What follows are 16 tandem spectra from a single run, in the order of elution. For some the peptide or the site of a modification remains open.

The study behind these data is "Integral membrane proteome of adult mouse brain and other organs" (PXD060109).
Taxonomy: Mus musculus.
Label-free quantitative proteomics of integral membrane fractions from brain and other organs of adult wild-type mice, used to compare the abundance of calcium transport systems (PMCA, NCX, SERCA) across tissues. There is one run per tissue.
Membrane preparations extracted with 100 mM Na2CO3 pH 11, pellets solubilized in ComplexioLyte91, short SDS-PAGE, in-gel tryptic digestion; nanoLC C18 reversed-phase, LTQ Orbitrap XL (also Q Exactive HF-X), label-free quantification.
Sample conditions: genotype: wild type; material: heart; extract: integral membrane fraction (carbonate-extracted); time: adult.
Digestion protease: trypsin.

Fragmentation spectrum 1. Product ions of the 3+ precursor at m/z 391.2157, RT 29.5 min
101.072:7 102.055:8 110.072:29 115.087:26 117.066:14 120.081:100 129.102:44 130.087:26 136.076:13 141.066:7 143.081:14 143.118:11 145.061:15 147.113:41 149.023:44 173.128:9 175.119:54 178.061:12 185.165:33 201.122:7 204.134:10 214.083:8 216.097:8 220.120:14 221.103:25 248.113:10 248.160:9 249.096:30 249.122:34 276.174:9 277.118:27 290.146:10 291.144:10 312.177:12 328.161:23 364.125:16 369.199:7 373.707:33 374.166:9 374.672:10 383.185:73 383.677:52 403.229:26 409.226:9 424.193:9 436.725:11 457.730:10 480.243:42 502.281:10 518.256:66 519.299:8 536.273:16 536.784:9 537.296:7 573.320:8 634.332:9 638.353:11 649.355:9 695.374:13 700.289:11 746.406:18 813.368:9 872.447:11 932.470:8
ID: VLSGED(-h2o)KSNIK
Assignment confidence: unlikely
Close rivals: VLSGEDKS(-h2o)NIK - unlikely; VLSGE(-h2o)DKSNIK - unlikely
Localization is not certain.
Annotation, assuming the first: 147.113: y1, 872.447: y8, 436.725: y8^2, 480.243: y9^2, 536.784: y10^2, 129.102: y1-H2O, 130.087: y1-NH3, 185.165: a2, 102.055: Imm-E

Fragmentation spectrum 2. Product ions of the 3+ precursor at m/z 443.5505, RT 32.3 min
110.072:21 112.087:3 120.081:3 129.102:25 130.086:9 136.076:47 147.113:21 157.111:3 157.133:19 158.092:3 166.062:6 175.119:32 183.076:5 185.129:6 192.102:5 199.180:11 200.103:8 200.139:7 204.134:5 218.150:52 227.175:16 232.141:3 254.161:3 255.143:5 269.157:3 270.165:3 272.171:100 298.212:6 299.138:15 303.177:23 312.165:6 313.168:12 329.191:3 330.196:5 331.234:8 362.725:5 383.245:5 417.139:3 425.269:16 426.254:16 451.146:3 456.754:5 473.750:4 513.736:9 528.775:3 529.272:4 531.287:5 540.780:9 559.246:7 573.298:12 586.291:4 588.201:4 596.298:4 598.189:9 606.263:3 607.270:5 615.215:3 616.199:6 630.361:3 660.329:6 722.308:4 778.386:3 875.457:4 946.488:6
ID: M(ox)TAD(-h2o)GRLPADQR
Assignment confidence: possible
Close rivals: none found
Annotation: 175.119: y1, 303.177: y2, 586.291: y5, 456.754: y8^2, 540.780: y10^2, 417.139: b4, 513.736: b10^2, 158.092: y1-NH3, 112.087: Imm-R-NH3

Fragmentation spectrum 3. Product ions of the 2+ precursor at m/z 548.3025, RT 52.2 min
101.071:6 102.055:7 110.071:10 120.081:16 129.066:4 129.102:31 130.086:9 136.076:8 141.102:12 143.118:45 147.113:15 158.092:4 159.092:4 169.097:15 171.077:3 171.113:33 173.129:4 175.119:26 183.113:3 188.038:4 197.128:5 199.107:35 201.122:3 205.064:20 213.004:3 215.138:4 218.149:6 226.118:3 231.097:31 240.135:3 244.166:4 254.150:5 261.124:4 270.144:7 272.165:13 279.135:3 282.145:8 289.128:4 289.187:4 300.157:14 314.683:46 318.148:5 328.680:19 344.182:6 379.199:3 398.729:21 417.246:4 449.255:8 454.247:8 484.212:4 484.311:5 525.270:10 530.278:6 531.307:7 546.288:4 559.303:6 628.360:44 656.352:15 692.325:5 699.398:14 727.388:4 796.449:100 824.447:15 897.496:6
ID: no reliable match

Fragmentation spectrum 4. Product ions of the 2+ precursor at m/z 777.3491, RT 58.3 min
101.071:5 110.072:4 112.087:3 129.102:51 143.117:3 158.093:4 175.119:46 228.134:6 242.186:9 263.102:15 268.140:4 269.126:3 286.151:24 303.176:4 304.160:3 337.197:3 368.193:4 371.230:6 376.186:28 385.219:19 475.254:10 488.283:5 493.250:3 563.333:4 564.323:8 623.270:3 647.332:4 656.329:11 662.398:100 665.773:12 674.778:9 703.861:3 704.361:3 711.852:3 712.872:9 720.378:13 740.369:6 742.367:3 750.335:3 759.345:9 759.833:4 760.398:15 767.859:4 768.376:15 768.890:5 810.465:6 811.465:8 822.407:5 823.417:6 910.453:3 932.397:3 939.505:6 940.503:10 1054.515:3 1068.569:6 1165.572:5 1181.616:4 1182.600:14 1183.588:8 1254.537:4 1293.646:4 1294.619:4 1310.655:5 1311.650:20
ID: IGGHGAEYGAEALER with an aluminium ion in place of three protons (+23.958 Da); the site is not settled
Assignment confidence: possible
Close rivals: none found
Annotation: 175.119: y1, 304.160: y2, 488.283: y4, 932.397: y8, 228.134: b3, 493.250: b6, 158.093: y1-NH3, 286.151: y2-H2O, 623.270: y5-H2O, 143.117: a2, 110.072: Imm-H, 112.087: Imm-R-NH3

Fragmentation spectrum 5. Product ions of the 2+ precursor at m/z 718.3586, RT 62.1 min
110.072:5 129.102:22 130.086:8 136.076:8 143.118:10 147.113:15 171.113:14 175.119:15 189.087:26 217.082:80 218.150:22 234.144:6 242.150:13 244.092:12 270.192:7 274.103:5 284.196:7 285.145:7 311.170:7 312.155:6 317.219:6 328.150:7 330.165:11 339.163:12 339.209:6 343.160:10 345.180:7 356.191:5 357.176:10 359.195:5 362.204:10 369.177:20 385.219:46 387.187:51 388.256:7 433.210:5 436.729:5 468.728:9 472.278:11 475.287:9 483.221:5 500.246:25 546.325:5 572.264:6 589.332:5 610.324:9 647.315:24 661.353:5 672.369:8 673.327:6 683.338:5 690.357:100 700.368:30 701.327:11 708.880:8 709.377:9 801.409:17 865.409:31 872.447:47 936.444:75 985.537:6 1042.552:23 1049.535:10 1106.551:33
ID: SEIGIAM(ox)GS(fo)GTAVAK
Assignment confidence: probable
Close rivals: none found
Formula: C59H102N16O23S | Error: +0.1 ppm | Intensity explained: 62% | Cleavages seen: 11 of 14 | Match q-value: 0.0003 | Protein: Sarcoplasmic/endoplasmic reticulum calcium ATPase 2 (Atp2a2, O55143)
Annotation: 147.113: y1, 218.150: y2, 317.219: y3, 388.256: y4, 546.325: y6, 661.353: y7, 865.409: y9, 433.210: y9^2, 936.444: y10, 468.728: y10^2, 1049.535: y11, 1106.551: y12, 610.324: y13^2, 217.082: b2, 330.165: b3, 387.187: b4, 129.102: y1-H2O, 130.086: y1-NH3, 472.278: y5-NH3, 700.368: y8-H2O, 801.409: y9-CH4SO, 872.447: y10-CH4SO, 436.729: y10-CH4SO^2, 985.537: y11-CH4SO, 1042.552: y12-CH4SO, 312.155: b3-H2O, 369.177: b4-H2O, 189.087: a2, 359.195: a4, 143.118: IG-CO internal, 171.113: IG internal, 242.150: GIA internal, 274.103: S(fo)GT internal, 284.196: IGI internal

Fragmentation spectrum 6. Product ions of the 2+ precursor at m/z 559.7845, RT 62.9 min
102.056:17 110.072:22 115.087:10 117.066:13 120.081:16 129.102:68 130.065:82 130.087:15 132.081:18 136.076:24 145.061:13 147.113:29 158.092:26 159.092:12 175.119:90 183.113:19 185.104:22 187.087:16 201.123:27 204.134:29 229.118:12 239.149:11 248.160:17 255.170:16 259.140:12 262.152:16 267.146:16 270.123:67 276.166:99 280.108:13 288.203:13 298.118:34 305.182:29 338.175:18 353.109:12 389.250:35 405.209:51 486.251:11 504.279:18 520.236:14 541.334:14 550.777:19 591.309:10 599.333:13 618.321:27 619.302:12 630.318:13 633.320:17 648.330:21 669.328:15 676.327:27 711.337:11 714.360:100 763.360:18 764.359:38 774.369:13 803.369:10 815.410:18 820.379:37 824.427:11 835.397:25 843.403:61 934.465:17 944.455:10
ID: (fo)-RVAMIDETR
Assignment confidence: probable
Close rivals: none found
Formula: C45H79N15O16S | Error: -0.5 ppm | Intensity explained: 41% | Cleavages seen: 8 of 8 | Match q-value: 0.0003 | Protein: MICOS complex subunit Mic60 (Immt, Q8CAQ8)
Annotation: 175.119: y1, 276.166: y2, 405.209: y3, 520.236: y4, 633.320: y5, 764.359: y6, 835.397: y7, 934.465: y8, 185.104: b1, 486.251: b4, 599.333: b5, 714.360: b6, 843.403: b7, 944.455: b8, 158.092: y1-NH3, 259.140: y2-NH3, 267.146: b2-NH3, 815.410: a7, 550.777: prec-H2O^2, 102.056: Imm-E

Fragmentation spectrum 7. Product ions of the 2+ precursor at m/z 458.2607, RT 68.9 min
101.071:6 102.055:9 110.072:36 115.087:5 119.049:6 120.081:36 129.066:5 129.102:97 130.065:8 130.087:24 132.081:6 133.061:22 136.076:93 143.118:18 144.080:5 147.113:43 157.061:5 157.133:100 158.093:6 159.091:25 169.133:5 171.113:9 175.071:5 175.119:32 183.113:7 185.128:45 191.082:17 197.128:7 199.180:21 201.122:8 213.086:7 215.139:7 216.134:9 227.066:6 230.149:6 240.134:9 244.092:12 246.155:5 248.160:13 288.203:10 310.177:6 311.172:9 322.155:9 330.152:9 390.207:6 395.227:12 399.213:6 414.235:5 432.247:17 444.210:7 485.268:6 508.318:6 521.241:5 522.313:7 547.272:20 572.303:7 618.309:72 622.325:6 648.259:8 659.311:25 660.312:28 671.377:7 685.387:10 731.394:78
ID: ALIADS(fo)GLK
Assignment confidence: probable
Close rivals: none found
Formula: C40H70N10O14 | Error: -0.5 ppm | Intensity explained: 43% | Cleavages seen: 5 of 8 | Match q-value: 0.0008 | Protein: Succinate--CoA ligase [ADP-forming] subunit beta, mitochondrial (Sucla2, Q9Z2I9)
Annotation: 147.113: y1, 432.247: y4, 547.272: y5, 618.309: y6, 731.394: y7, 185.128: b2, 129.102: y1-H2O, 130.087: y1-NH3, 414.235: y4-H2O, 157.133: a2

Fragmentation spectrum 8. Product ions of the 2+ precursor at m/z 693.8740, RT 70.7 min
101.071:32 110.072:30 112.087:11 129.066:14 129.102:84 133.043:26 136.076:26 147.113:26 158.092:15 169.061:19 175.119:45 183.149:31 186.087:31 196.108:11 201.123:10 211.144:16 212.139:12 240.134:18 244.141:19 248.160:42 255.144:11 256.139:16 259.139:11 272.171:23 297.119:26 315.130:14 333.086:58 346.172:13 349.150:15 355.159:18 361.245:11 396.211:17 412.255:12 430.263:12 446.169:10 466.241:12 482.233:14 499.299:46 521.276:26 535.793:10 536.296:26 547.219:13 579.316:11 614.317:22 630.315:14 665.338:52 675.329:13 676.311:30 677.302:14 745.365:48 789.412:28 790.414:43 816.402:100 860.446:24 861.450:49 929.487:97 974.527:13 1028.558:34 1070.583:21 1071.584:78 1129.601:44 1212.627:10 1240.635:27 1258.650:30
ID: KT(fo)TVLAMDQVPR
Assignment confidence: probable
Close rivals: none found
Formula: C59H103N17O19S | Error: -0.2 ppm | Intensity explained: 35% | Cleavages seen: 9 of 11 | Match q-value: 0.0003
Annotation: 175.119: y1, 272.171: y2, 499.299: y4, 745.365: y6, 816.402: y7, 929.487: y8, 1028.558: y9, 1129.601: y10, 1258.650: y11, 1212.627: b11, 158.092: y1-NH3, 255.144: y2-NH3, 1240.635: y11-H2O, 240.134: b2-H2O, 446.169: AMDQ internal, 101.071: Imm-Q, 112.087: Imm-R-NH3

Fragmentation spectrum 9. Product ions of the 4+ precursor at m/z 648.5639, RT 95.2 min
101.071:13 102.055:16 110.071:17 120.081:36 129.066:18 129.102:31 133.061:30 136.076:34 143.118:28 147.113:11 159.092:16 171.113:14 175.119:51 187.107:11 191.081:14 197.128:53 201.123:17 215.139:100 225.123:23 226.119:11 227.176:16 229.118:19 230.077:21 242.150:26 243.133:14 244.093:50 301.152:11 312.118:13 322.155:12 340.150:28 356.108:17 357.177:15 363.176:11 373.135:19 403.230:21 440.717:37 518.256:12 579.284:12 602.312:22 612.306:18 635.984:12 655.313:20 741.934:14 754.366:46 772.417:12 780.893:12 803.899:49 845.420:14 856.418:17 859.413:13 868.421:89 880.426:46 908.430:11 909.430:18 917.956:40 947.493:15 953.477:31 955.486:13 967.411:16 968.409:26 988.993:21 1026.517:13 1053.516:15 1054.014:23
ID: EIDQEAAVEVS(fo)QLRDPQHDLDR
Assignment confidence: probable
Close rivals: none found
Formula: C107H171N33O42 | Error: +0.2 ppm | Intensity explained: 64% | Cleavages seen: 13 of 21 | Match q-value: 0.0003 | Protein: Cytochrome b-c1 complex subunit Rieske, mitochondrial (Uqcrfs1, Q9CR68)
Annotation: 175.119: y1, 403.230: y3, 518.256: y4, 655.313: y5, 880.426: y7, 440.717: y7^2, 754.366: y12^2, 803.899: y13^2, 868.421: y14^2, 579.284: y14^3, 917.956: y15^2, 612.306: y15^3, 953.477: y16^2, 635.984: y16^3, 988.993: y17^2, 1053.516: y18^2, 243.133: b2, 859.413: y14-H2O^2, 225.123: b2-H2O, 340.150: b3-H2O, 102.055: a1, 215.139: a2, 143.118: AV-CO internal, 171.113: AV internal, 201.123: ID-CO internal, 226.119: PQ internal, 229.118: ID internal, 242.150: QL internal, 244.093: DQ internal, 357.177: IDQ internal, 363.176: PQH internal, 373.135: DQE internal, 101.071: Imm-Q, 110.071: Imm-H, 1054.014: y18^2 isotope

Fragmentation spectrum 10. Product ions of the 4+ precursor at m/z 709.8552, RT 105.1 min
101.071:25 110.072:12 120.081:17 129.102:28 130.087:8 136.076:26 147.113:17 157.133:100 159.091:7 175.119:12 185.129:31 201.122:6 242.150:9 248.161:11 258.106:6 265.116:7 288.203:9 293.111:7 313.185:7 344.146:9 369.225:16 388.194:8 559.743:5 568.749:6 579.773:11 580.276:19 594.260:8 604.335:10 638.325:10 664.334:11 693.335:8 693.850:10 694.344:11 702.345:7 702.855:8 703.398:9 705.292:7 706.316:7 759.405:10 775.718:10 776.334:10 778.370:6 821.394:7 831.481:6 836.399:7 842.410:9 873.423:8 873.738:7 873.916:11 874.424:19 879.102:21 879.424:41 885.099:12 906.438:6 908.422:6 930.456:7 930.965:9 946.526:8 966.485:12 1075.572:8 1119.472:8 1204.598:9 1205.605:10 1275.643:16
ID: ALQEAHQQALDDLQAEEDKVNT(fo)LTK
Assignment confidence: likely
Close rivals: ALQEAHQQALDDLQAEEDKVNTLT(fo)K - unlikely
Localization is not certain.
Annotation, assuming the first: 147.113: y1, 248.161: y2, 604.335: y5, 703.398: y6, 831.481: y7, 946.526: y8, 1075.572: y9, 1204.598: y10, 1275.643: y11, 638.325: y11^2, 702.345: y12^2, 873.916: y15^2, 930.456: y16^2, 185.129: b2, 313.185: b3, 778.370: b7, 906.438: b8, 1205.605: b11, 129.102: y1-H2O, 130.087: y1-NH3, 693.850: y12-NH3^2, 157.133: a2, 344.146: LDD internal, 101.071: Imm-Q, 110.072: Imm-H, 874.424: y15^2 isotope, 930.965: y16^2 isotope

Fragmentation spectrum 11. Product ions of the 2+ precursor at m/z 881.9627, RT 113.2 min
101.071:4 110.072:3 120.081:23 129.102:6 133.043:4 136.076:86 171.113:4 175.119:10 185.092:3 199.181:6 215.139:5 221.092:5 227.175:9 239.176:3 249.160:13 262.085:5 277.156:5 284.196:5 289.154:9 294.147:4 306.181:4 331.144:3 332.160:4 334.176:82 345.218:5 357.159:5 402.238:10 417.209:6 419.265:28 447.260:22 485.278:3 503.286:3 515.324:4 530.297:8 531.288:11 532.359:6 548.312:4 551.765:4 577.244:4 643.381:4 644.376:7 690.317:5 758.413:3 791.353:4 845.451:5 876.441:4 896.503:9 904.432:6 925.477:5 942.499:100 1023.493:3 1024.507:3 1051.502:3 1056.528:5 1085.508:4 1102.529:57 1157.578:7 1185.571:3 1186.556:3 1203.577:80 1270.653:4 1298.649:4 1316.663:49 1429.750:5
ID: LGYILTC(cam)PSNLGT(fo)GLR
Assignment confidence: probable
Close rivals: none found
Formula: C77H127N21O24S | Error: +1.4 ppm | Intensity explained: 78% | Cleavages seen: 11 of 15 | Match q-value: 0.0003
Annotation: 175.119: y1, 531.288: y5, 644.376: y6, 758.413: y7, 845.451: y8, 942.499: y9, 1102.529: y10, 551.765: y10^2, 1203.577: y11, 1316.663: y12, 1429.750: y13, 171.113: b2, 334.176: b3, 447.260: b4, 925.477: y9-NH3, 1085.508: y10-NH3, 1185.571: y11-H2O, 1186.556: y11-NH3, 1298.649: y12-H2O, 643.381: b6-H2O, 306.181: a3, 419.265: a4, 185.092: PS internal, 199.181: IL-CO internal, 215.139: LT internal, 221.092: GY internal, 227.175: IL internal, 249.160: YI-CO internal, 262.085: TC(cam) internal, 277.156: YI internal, 133.043: Imm-C(cam), 136.076: Imm-Y

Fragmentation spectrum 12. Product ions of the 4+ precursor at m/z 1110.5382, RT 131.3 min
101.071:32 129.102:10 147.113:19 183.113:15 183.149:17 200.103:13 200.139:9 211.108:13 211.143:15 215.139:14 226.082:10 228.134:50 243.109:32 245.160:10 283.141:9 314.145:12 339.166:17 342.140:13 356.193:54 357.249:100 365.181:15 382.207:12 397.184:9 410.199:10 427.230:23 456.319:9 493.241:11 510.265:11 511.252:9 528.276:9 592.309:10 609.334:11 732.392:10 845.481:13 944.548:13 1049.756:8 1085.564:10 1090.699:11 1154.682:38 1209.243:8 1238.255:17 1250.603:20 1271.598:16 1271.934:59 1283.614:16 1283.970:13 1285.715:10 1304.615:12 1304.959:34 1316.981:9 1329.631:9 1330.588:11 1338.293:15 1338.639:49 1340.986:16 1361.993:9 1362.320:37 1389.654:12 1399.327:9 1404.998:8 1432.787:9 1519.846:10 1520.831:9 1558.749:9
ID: not identified

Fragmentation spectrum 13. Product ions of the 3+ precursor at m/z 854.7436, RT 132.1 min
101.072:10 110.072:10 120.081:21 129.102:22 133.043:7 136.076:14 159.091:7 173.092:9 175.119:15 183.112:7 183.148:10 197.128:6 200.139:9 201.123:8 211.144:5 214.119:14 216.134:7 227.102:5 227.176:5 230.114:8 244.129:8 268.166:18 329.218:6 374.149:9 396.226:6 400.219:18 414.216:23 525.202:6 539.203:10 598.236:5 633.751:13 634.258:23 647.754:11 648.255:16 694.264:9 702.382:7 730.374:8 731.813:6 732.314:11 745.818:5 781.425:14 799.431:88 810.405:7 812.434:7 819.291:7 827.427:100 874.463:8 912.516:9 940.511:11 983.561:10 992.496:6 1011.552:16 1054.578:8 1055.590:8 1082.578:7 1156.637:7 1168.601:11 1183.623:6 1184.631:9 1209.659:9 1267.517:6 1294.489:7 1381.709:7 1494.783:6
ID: VNC(cam)SDNEFTQALTAAIPPES(fo)LTR
Assignment confidence: unlikely
Close rivals: VNC(cam)SDNEFTQALTAAIPPESLT(fo)R - unlikely
Localization is not certain.
Annotation, assuming the first: 175.119: y1, 730.374: y6, 827.427: y7, 414.216: y7^2, 940.511: y8, 1011.552: y9, 1082.578: y10, 1183.623: y11, 214.119: b2, 374.149: b3, 819.291: b7, 244.129: y4-NH3^2, 810.405: y7-NH3, 101.072: Imm-Q, 120.081: Imm-F, 133.043: Imm-C(cam), 1184.631: y11 isotope

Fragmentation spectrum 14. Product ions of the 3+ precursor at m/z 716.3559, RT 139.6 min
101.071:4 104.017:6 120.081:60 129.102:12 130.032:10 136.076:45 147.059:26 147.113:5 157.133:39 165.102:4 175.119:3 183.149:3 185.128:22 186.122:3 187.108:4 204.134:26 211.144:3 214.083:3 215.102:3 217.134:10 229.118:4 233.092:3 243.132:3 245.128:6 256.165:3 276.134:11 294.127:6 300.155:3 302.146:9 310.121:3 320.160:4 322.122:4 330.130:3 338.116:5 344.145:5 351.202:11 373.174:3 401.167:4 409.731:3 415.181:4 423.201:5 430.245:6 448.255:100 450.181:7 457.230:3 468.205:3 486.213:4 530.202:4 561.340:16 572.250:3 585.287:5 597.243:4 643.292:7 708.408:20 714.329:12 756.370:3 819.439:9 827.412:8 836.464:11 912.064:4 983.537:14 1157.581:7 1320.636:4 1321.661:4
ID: ALADDVELYC(pam)FQFLPFGK
Assignment confidence: probable
Close rivals: none found
Formula: C102H147N21O28S | Error: +0.6 ppm | Intensity explained: 84% | Cleavages seen: 14 of 17 | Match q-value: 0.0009 | Protein: Carnitine O-palmitoyltransferase 1, muscle isoform (Cpt1b, Q924X2)
Annotation: 147.113: y1, 204.134: y2, 351.202: y3, 448.255: y4, 561.340: y5, 708.408: y6, 836.464: y7, 983.537: y8, 1157.581: y9, 1320.636: y10, 185.128: b2, 256.165: b3, 585.287: b6, 714.329: b7, 827.412: b8, 129.102: y1-H2O, 186.122: y2-H2O, 187.108: y2-NH3, 430.245: y4-H2O, 819.439: y7-NH3, 468.205: b5-H2O, 157.133: a2, 183.149: LP-CO internal, 211.144: LP internal, 215.102: DV internal, 217.134: PF-CO internal, 229.118: VE internal, 243.132: EL internal, 245.128: PF internal, 276.134: FQ internal, 294.127: C(pam)F-CO internal, 300.155: LAD internal, 310.121: YC(pam)-CO internal, 322.122: C(pam)F internal, 330.130: DDV internal, 338.116: YC(pam) internal, 344.145: DVE internal, 401.167: ADDV internal, 415.181: LADD internal, 423.201: FQF internal, 450.181: C(pam)FQ internal, 457.230: DVEL internal, 101.071: Imm-Q, 120.081: Imm-F, 136.076: Imm-Y

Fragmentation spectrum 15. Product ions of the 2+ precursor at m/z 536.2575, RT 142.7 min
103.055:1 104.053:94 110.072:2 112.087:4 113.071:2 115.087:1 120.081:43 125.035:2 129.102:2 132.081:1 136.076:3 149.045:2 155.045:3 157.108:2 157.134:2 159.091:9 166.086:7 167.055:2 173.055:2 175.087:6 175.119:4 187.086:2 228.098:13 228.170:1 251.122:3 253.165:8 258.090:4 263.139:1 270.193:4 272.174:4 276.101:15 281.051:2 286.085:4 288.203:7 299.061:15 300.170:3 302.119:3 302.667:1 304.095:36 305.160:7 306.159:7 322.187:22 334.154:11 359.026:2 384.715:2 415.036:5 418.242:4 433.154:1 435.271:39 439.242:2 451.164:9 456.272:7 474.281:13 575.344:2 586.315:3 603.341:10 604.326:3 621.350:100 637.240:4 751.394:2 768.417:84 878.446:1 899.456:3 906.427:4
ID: (fo)-SGMFWLRF
Assignment confidence: likely
Close rivals: S(fo)GMFWLRF - unlikely
Localization is not certain.
Protein: Cytochrome b-c1 complex subunit 1, mitochondrial (Uqcrc1, Q9CZ13)
Annotation, assuming the first: 166.086: y1, 322.187: y2, 435.271: y3, 621.350: y4, 768.417: y5, 384.715: y5^2, 899.456: y6, 173.055: b2, 304.095: b3, 451.164: b4, 637.240: b5, 906.427: b7, 305.160: y2-NH3, 418.242: y3-NH3, 603.341: y4-H2O, 604.326: y4-NH3, 302.667: y4-NH3^2, 751.394: y5-NH3, 155.045: b2-H2O, 286.085: b3-H2O, 433.154: b4-H2O, 276.101: a3, 270.193: LR internal, 272.174: WL-CO internal, 300.170: WL internal, 306.159: FW-CO internal, 334.154: FW internal, 456.272: WLR internal, 104.053: Imm-M, 112.087: Imm-R-NH3, 120.081: Imm-F, 159.091: Imm-W

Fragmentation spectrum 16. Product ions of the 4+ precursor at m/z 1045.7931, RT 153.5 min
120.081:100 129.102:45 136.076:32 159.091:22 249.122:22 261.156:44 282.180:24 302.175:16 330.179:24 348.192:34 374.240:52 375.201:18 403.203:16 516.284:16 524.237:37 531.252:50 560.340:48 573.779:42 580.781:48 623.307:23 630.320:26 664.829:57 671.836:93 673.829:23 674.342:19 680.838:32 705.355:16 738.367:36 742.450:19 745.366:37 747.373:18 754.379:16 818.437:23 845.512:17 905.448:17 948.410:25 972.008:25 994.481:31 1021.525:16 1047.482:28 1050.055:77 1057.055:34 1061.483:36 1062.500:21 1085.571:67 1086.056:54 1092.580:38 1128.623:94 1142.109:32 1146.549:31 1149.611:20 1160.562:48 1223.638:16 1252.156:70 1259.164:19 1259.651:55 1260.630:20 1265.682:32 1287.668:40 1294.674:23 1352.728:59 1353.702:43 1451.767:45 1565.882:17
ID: SE(me)C(cam)TKAEQLVVTFVAGYIAGVFC(cam)AIVSHPADSVVSVLNK
Assignment confidence: unlikely
Close rivals: SEC(cam)TKAE(me)QLVVTFVAGYIAGVFC(cam)AIVSHPADSVVSVLNK - unlikely; SEC(cam)TK(me)AEQLVVTFVAGYIAGVFC(cam)AIVSHPADSVVSVLNK - unlikely
Localization is not certain.
Protein: Solute carrier family 25 member 3 (Slc25a3, Q8VEM8)
Annotation, assuming the first: 261.156: y2, 374.240: y3, 560.340: y5, 845.512: y8, 516.284: y10^2, 1128.623: y11, 1265.682: y12, 1352.728: y13, 1451.767: y14, 972.008: y18^2, 1021.525: y19^2, 1050.055: y20^2, 1085.571: y21^2, 1142.109: y22^2, 1223.638: y23^2, 1252.156: y24^2, 1287.668: y25^2, 948.410: b8, 1061.483: b9, 531.252: b9^2, 1160.562: b10, 580.781: b10^2, 1259.651: b11, 630.320: b11^2, 680.838: b12^2, 754.379: b13^2, 129.102: y1-H2O, 671.836: b12-H2O^2, 745.366: b13-H2O^2, 249.122: TF internal, 330.179: VTF-H2O internal, 348.192: VTF internal, 375.201: FVAG internal, 120.081: Imm-F, 136.076: Imm-Y